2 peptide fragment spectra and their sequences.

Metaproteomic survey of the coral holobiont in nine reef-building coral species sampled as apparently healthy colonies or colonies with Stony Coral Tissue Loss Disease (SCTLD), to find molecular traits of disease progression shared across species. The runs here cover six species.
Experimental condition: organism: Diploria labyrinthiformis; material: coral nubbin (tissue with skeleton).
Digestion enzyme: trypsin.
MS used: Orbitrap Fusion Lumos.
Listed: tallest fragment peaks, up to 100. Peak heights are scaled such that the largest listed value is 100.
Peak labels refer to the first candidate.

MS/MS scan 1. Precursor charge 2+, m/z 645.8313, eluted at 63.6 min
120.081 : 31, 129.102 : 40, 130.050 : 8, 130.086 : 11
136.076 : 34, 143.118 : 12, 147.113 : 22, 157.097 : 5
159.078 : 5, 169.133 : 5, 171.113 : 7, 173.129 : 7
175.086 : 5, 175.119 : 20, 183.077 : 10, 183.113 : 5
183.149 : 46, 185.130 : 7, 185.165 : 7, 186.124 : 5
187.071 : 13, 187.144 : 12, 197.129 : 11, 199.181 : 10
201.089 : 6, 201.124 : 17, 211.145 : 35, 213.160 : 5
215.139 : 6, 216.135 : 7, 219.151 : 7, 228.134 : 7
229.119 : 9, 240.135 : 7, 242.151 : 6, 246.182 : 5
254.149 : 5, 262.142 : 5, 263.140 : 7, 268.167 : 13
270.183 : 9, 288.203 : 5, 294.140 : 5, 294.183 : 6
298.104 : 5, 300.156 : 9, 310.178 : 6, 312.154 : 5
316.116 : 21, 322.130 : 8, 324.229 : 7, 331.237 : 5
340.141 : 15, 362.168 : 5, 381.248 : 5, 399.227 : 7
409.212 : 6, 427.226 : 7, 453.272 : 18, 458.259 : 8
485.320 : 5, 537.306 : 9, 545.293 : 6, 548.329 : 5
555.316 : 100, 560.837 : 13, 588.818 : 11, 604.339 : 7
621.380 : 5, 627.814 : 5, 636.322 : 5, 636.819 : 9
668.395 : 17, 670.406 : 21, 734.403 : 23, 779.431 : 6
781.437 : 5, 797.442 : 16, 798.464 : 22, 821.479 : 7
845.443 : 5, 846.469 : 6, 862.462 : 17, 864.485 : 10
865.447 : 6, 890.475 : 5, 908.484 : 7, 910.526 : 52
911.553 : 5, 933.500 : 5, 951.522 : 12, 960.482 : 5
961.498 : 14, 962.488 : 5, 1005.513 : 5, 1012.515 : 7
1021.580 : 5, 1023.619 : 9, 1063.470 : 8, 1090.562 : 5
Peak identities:
y1 175.12
y2 288.20
y4 548.33
y5 734.40
y6 862.46
y8 1090.56
b1 130.05
b2 201.09
b3 316.12
y5-64 670.41
y6-64 798.46
y6-17 845.44
y7-64 911.55
b2-18 183.08
b3-18 298.10
precursor-18^2 636.82
Best hit: [+42.0106]-SADLQWM[+15.9949]ILR (very likely, 90%)
Mods: acetylation on the N-terminus and oxidation on M7

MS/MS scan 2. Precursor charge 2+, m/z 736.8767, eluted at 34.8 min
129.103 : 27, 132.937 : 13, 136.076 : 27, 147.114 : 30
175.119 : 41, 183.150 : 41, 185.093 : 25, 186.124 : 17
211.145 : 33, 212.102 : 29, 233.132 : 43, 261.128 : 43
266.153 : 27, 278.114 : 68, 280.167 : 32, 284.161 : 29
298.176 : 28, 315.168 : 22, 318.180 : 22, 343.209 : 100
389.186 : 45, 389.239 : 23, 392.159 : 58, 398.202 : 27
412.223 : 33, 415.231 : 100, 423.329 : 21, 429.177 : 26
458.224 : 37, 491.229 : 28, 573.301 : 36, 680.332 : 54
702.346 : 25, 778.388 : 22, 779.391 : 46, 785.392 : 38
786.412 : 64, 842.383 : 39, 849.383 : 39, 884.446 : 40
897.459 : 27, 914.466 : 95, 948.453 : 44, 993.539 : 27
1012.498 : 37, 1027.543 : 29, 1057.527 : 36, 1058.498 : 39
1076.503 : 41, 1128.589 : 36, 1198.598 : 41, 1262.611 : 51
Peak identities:
y1 147.11
y3 318.18
y4 415.23
y6 573.30
y7 702.35
y8 849.38
y9 948.45
y10 1076.50
y12 1262.61
y13^2 680.33
b2 211.15
b3 298.18
y1-18 129.10
y2-18 186.12
y4-17 398.20
y9-64 884.45
b3-18 280.17
a2 183.15
int. PSV-18 266.15
int. PSV 284.16
int. SVQ 315.17
int. PSVQ 412.22
Best hit: LPSVQVM[+15.9949]EGTPNGK (near certain, 99%)
Mods: oxidation on M7